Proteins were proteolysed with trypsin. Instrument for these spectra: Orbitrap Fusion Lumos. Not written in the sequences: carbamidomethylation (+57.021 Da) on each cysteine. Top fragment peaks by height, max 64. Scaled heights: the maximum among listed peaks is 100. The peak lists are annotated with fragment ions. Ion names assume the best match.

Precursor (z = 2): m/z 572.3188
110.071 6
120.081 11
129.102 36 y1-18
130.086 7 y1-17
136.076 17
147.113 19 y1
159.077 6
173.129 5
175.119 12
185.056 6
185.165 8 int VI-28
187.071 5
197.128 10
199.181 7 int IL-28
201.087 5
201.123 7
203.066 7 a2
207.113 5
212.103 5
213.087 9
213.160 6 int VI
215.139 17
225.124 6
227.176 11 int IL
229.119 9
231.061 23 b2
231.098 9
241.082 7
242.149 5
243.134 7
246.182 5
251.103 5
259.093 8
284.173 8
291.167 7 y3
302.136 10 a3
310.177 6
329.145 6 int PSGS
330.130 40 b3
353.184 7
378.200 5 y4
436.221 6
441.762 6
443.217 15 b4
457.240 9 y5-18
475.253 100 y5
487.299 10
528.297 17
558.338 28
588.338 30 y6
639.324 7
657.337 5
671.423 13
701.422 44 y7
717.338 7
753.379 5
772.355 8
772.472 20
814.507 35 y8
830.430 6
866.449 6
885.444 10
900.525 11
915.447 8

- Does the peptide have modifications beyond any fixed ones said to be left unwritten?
  No, none to report.

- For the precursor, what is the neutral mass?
  In daltons, 1142.623, from (m/z − 1.00728) × 2.

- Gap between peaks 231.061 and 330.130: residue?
  The gap comes to 99.069. The residue that fits is valine (V), residue mass 99.068.

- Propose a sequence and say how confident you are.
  {"DDVILIPSGSK": "99%"}